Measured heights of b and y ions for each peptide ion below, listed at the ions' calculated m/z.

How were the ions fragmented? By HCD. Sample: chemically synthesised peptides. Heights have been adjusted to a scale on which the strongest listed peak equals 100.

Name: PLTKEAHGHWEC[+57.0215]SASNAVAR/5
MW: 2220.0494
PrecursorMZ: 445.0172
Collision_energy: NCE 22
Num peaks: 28
173.116 6 y3^2
175.119 7 y1
208.634 3 y4^2
211.144 2 b2
246.156 100 y2
265.656 1 y5^2
309.172 1 y6^2
345.224 62 y3
389.216 1 b7^2
416.262 21 y4
417.727 1 b8^2
429.547 3 b11^3
482.891 7 b12^3
486.257 3 b9^2
511.902 11 b13^3
530.305 4 y5
535.581 13 b14^3
564.591 15 b15^3
579.296 1 b10^2
602.606 14 b16^3
617.337 2 y6
626.285 15 b17^3
643.817 4 b11^2
723.833 5 b12^2
767.349 9 b13^2
802.867 11 b14^2
846.383 9 b15^2
903.405 8 b16^2

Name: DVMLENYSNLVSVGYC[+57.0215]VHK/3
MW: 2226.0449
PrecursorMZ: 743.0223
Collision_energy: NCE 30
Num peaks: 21
147.113 11 y1
215.103 81 b2
284.172 22 y2
346.143 42 b3
383.240 5 y3
459.227 4 b4
543.271 15 y4
588.270 3 b5
681.845 4 y12^2
706.334 9 y5
763.356 68 y6
820.398 4 y14^2
862.424 17 y7
884.920 17 y15^2
941.462 5 y16^2
949.456 100 y8
1006.982 11 y17^2
1048.524 49 y9
1161.609 12 y10
1275.651 11 y11
1362.683 16 y12

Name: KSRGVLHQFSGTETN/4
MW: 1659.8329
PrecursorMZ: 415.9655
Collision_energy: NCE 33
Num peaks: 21
133.061 100 y1
216.134 2 b2
234.108 12 y2
260.161 3 b7^3
302.847 3 b8^3
321.208 1 b6^2
351.870 1 b9^3
372.235 2 b3
380.881 2 b10^3
389.738 24 b7^2
399.888 2 b11^3
433.570 2 b12^3
453.767 39 b8^2
476.585 1 b13^3
527.301 19 b9^2
570.817 10 b10^2
599.328 20 b11^2
649.852 11 b12^2
714.373 6 b13^2
778.468 9 b7
906.527 3 b8

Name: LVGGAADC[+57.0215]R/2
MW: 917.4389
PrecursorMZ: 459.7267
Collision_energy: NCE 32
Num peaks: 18
175.119 2 y1
213.160 13 b2
261.110 1 y4^2
270.181 1 b3
296.629 1 y5^2
325.140 1 y6^2
327.203 1 b4
335.150 32 y2
353.650 1 y7^2
398.240 1 b5
403.185 1 y8^2
450.177 3 y3
521.214 6 y4
584.304 1 b7
592.251 3 y5
649.272 7 y6
706.294 100 y7
805.362 8 y8